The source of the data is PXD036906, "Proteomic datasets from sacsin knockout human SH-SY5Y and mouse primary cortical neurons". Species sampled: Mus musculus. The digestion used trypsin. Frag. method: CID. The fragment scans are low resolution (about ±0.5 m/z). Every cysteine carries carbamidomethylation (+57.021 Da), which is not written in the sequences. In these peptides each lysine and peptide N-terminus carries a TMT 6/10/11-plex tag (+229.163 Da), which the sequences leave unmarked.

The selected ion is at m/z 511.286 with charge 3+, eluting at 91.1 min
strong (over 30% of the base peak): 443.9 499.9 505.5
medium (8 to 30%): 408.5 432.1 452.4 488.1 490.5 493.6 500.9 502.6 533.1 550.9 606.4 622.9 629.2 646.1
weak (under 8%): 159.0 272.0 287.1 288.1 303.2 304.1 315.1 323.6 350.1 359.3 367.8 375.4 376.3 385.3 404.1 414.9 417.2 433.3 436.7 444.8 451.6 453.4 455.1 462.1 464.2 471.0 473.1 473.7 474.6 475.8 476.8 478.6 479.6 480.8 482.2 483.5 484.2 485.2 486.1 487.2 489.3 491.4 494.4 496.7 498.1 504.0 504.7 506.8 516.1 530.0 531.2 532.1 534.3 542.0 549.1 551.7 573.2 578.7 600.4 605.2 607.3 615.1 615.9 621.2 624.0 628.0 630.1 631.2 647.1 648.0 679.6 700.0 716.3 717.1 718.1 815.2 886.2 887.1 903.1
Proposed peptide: NSVVWALTEQR (0.99)
Elemental formula: C65[13C]4H111N18[15N]O20 | Monoisotopic mass: 1530.8357 Da | Matched intensity: 56% | From protein: MKIAA0297 protein (Tecpr2, Q6ZQE1) | Position in protein: 965-975 | Protein's organism: Mus musculus | Observed mass: 1530.836 Da | Order taken from the database: N1-V3, Q10-R11
Fragment annotation:
y(2)+: 303.2
y(5)++: 323.6
b(5)++: 408.5
y(3)+: 432.1
y(3)+ isotope: 433.3
b(6)++: 443.9
y(7)++: 452.4
b(7)++: 499.9
precursor-H2O+++: 505.5
b(3)+: 530.0
b(3)+ isotope: 531.2
y(4)+: 533.1
y(4)+ isotope: 534.3
b(8)++: 550.9
b(9)-H2O++: 606.4
b(4)+: 629.2
b(4)+ isotope: 630.1
y(5)+: 646.1
y(5)+ isotope: 647.1
y(6)+: 717.1
y(6)+ isotope: 718.1